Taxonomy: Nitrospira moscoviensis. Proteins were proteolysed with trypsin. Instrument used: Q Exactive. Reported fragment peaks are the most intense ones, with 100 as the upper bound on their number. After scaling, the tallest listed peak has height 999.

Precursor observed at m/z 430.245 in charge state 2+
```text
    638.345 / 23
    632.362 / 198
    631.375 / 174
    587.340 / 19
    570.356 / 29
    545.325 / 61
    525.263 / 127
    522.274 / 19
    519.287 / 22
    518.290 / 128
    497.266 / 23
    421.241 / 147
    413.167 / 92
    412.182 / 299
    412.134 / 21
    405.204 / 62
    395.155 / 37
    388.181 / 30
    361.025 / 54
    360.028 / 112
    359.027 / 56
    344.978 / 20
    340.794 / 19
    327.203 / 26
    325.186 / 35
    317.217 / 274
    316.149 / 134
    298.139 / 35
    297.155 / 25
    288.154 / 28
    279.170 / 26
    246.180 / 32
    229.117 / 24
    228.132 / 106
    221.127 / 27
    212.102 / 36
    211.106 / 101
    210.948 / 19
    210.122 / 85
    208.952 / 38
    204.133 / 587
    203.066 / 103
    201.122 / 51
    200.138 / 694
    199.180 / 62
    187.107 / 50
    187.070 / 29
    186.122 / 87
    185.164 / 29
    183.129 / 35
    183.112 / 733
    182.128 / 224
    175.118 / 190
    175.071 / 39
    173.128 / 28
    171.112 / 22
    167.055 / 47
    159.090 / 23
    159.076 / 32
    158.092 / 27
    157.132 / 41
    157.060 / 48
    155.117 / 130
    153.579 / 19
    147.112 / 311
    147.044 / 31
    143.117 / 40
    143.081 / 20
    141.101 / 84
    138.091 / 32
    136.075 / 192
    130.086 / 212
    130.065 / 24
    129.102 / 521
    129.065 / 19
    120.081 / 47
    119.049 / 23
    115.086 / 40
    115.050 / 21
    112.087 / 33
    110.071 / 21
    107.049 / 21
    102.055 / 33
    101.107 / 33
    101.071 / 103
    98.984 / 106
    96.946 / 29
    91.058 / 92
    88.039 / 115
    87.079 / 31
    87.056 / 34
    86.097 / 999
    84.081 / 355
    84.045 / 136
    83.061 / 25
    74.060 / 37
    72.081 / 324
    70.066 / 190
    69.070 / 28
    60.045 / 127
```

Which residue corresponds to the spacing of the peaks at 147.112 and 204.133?
Observed 57.021, residue mass 57.021, matched to glycine (G).

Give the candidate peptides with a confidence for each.
QVSDILGK
P(correct): 98%
Other candidates: -

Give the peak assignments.
60.045 -> imm S, 72.081 -> imm V, 84.045 -> imm Q-NH3, 84.081 -> imm K-NH3, 86.097 -> imm L/I, 88.039 -> imm D, 101.071 -> a1, 101.107 -> imm K, 129.102 -> y1-H2O, 130.086 -> y1-NH3, 143.117 -> int(LG-CO), 147.112 -> y1, 171.112 -> int(LG), 175.071 -> int(SD-CO), 186.122 -> y2-H2O, 187.107 -> y2-NH3, 200.138 -> a2, 201.122 -> int(DI-CO), 203.066 -> int(SD), 204.133 -> y2, 210.122 -> b2-H2O, 211.106 -> b2-NH3, 228.132 -> b2, 229.117 -> int(DI), 297.155 -> b3-H2O, 298.139 -> b3-NH3, 316.149 -> int(SDI), 317.217 -> y3, 412.182 -> b4-H2O, 413.167 -> b4-NH3, 421.241 -> precursor-H2O(2+), 525.263 -> b5-H2O, 545.325 -> y5, 632.362 -> y6, 638.345 -> b6-H2O

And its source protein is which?
Lon protease (lon, A0A0K2GGH6), residues 207 to 214.

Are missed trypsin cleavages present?
There are none.